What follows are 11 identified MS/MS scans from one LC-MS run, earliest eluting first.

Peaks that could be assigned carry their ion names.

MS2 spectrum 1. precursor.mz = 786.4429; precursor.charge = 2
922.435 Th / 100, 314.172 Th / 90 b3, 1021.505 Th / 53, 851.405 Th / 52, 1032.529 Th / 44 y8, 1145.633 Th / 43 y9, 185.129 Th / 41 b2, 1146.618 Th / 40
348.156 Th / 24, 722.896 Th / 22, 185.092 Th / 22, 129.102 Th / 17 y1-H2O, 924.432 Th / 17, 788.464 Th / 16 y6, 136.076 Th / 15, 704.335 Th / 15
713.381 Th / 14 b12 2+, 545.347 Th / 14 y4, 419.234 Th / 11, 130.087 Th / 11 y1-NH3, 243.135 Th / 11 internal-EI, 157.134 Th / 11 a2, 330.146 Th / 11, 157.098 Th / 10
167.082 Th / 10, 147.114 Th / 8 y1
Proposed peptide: LAEILDEKDRLEK
Estimated confidence: almost certain, 99%
Molecular formula: C68H118N18O24
Mass error: +9.3 ppm
Residues whose order the peaks leave open: L1-A2, D6-E7, K8-D9, R10-E12

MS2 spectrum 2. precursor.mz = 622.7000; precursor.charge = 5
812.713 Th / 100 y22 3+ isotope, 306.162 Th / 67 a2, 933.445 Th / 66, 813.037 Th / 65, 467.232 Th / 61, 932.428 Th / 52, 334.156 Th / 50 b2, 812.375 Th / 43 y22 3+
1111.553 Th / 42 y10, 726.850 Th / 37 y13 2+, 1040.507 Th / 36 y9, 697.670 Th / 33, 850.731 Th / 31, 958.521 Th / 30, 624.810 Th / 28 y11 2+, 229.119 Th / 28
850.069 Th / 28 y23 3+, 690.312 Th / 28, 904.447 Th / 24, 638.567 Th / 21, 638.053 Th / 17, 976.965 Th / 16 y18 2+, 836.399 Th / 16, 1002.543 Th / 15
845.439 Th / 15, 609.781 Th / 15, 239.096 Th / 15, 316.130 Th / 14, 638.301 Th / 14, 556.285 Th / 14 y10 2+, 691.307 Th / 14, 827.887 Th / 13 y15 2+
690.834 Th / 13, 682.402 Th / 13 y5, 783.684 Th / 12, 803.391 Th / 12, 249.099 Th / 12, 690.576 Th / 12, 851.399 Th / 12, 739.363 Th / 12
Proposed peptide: FWEVISEEHGIQSDGFHAGGEDEHLKR
Estimated confidence: highly likely, 90%
Molecular formula: C137H197N39O45
Mass error: +10.0 ppm
Residues whose order the peaks leave open: F1-W2, E3-V4, S6-H9, G10-Q12, S13-D14, G15-F16, G19-D22, E23-R27

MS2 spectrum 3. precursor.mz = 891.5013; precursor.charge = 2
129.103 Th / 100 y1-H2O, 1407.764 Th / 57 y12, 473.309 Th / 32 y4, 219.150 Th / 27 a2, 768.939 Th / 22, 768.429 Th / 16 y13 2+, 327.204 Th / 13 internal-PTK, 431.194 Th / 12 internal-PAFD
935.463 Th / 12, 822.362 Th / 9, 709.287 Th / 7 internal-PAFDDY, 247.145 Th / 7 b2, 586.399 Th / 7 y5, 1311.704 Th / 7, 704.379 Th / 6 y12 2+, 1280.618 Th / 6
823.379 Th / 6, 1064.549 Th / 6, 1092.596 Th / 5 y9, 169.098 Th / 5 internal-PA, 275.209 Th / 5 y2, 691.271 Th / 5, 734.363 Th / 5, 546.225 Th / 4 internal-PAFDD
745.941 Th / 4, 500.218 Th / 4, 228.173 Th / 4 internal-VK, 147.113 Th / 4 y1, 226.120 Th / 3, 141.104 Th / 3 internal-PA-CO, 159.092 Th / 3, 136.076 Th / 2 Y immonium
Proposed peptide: FVKPAFDDYILPTKK
Estimated confidence: almost certain, 99%
Molecular formula: C87H132N18O22
Mass error: +6.6 ppm
Residues whose order the peaks leave open: F1-V2, P4-F6, D7-I10, P12-T13

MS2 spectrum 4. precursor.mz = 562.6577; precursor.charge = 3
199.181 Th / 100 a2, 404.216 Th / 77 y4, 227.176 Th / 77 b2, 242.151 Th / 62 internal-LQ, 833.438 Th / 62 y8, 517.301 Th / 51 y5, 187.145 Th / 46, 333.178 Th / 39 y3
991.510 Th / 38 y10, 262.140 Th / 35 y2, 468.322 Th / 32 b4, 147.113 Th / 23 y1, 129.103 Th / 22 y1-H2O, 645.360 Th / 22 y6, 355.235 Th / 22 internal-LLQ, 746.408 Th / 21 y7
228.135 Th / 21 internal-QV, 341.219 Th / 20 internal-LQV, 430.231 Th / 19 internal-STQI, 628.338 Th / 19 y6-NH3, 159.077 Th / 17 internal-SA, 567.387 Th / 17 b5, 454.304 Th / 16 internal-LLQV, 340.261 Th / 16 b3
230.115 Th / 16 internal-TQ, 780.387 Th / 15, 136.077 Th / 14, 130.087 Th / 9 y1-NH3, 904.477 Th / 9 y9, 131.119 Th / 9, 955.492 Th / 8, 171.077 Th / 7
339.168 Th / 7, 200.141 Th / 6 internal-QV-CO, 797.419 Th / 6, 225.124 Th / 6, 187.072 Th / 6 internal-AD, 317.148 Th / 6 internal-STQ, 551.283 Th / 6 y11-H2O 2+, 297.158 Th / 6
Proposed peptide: LLLQVQSASTQIAADK
Estimated confidence: almost certain, 99%
Molecular formula: C73H128N20O25
Mass error: +9.1 ppm
Residues whose order the peaks leave open: none

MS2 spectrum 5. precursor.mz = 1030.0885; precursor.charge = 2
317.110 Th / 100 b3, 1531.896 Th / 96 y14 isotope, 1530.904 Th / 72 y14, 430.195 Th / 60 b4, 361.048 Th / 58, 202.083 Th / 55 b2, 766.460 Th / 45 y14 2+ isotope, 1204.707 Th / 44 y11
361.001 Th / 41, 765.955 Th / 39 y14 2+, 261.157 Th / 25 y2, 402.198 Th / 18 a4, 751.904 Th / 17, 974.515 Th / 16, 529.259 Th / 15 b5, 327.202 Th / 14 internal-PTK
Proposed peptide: NSDIVPTKPAHLVEILANK
Estimated confidence: highly likely, 90%
Molecular formula: C92H155N25O28
Mass error: +7.3 ppm
Residues whose order the peaks leave open: N1-S2, P6-K8, P9-A17, N18-K19

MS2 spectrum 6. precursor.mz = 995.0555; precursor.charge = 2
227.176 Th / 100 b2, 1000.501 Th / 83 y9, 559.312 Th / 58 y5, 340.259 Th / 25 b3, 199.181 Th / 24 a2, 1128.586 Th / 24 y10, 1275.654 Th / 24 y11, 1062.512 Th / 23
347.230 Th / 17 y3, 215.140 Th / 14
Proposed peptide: LLLLSSSFKPSEQPDSIK
Estimated confidence: highly likely, 90%
Molecular formula: C90H149N21O29
Mass error: +6.8 ppm
Residues whose order the peaks leave open: L4-S7, P10-Q13, P14-D15, S16-K18

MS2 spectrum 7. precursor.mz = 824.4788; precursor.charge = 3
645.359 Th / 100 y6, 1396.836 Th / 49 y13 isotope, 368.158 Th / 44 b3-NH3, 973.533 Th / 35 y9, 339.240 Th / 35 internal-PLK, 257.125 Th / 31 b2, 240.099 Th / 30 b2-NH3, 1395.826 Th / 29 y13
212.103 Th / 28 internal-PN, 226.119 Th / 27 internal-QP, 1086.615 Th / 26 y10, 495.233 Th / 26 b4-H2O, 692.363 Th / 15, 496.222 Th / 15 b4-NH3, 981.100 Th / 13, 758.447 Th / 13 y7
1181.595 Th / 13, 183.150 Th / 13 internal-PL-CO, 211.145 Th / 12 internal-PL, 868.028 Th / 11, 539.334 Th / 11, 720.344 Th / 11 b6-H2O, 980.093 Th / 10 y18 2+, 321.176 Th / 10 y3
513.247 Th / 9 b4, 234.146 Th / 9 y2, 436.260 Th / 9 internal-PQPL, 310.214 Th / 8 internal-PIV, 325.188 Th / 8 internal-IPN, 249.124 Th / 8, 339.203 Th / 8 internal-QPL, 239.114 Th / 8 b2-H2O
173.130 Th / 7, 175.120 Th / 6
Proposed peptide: QQQQPQPLKPIVLSQIPNISSK
Estimated confidence: highly likely, 90%
Molecular formula: C110H187N31O33
Mass error: +9.6 ppm
Residues whose order the peaks leave open: P5-K9, P10-V12, S14-Q15, P17-I19, S21-K22

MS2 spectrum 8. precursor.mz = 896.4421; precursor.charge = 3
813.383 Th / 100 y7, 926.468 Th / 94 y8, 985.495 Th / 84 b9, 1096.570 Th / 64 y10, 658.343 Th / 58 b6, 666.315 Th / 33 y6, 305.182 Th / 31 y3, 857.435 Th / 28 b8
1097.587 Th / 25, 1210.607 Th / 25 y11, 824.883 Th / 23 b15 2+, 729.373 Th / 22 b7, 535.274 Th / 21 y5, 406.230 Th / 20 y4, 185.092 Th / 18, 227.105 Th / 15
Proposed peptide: KVETAEAQQYAEENGLLFMETSAK
Estimated confidence: almost certain, 99%
Molecular formula: C116H183N29O42S
Mass error: +9.2 ppm
Residues whose order the peaks leave open: K1-E6, Y10-E13, S22-K24

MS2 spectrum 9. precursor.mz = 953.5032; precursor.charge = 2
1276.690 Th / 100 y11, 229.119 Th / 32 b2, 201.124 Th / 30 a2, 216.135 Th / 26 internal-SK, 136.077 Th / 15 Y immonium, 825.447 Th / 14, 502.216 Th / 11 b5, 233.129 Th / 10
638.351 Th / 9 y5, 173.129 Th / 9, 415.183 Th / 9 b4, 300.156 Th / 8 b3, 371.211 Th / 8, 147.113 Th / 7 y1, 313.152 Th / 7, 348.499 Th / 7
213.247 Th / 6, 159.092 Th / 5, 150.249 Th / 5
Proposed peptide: DLADSKPELDALNTYLK
Estimated confidence: highly likely, 90%
Molecular formula: C84H136N20O30
Mass error: +9.8 ppm
Residues whose order the peaks leave open: D1-L2, P7-L12, N13-L16

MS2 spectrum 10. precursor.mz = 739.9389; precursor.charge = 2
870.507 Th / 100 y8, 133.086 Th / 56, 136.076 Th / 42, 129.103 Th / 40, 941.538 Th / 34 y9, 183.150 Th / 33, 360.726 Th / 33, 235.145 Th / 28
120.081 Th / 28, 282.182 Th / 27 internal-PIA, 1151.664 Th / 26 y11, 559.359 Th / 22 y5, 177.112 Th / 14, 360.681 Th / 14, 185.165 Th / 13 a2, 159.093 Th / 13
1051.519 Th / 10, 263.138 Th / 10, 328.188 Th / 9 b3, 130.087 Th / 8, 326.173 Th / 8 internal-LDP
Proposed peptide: VLDPIAPVDAILSR
Estimated confidence: highly likely, 90%
Molecular formula: C67H115N17O20
Mass error: +8.7 ppm
Residues whose order the peaks leave open: V1-D3, P4-I5, P7-D9, A10-R14

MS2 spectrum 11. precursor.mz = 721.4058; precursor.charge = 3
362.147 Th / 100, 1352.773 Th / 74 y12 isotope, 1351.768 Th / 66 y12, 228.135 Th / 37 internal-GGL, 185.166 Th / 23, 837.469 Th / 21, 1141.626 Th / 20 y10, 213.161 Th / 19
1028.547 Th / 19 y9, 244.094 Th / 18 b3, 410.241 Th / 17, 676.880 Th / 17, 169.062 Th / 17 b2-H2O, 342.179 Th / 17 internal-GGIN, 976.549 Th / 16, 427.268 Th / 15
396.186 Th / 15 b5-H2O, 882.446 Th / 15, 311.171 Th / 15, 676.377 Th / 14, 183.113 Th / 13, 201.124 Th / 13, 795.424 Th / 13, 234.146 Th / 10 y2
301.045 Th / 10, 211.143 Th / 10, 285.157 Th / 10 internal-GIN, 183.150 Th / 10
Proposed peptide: EGGLGGINIPLLSDLTHQISK
Estimated confidence: highly likely, 90%
Molecular formula: C95H160N26O31
Mass error: +9.8 ppm
Residues whose order the peaks leave open: E1-G3, L4-I9, P10-L11, S13-I19, S20-K21

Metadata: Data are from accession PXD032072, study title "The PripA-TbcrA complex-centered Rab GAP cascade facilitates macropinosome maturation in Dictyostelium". The sample comes from Dictyostelium discoideum. Anti-GFP immunoprecipitation from cell lysates, SDS-PAGE, lane cut into three slices, in-gel trypsin digestion; Easy-nLC1000 C18 120 min gradient, Q Exactive top-15 DDA HCD. Enzymatic digestion was performed using trypsin. Acquired on Q Exactive with HCD.